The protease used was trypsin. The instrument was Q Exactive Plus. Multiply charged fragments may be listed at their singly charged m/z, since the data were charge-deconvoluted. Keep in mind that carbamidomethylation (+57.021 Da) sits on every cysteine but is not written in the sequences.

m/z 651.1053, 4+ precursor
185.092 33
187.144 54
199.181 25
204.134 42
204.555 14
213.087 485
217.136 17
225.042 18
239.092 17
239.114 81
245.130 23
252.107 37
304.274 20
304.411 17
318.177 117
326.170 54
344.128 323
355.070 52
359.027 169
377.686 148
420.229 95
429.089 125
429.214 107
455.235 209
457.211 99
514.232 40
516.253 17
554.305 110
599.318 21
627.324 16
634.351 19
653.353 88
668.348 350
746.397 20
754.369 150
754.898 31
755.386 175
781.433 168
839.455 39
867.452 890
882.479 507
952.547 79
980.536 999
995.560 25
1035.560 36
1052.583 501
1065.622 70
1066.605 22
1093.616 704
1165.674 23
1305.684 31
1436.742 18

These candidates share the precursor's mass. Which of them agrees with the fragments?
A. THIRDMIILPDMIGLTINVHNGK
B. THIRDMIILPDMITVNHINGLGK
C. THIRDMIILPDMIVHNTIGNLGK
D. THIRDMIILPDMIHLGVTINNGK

Option A.

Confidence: 0.99
Ion assignments:
internal PD-CO	185.09
y2	204.13
internal PD	213.09
internal MI-CO	217.14
b2	239.11
internal MI	245.13
internal HN	252.11
y3	318.18
internal LPD	326.17
internal PDM	344.13
b6 2+	377.69
y4	455.24
internal LPDM	457.21
internal PDMIG	514.23
y5	554.31
b11 2+	653.35
y6	668.35
b6	754.37
y14 2+	754.90
y7	781.43
a7	839.46
b7	867.45
y8	882.48
b8	980.54
y9	995.56
y10-NH3	1035.56
y10	1052.58
a9	1065.62
b9	1093.62
y11	1165.67
b11	1305.68
b12	1436.74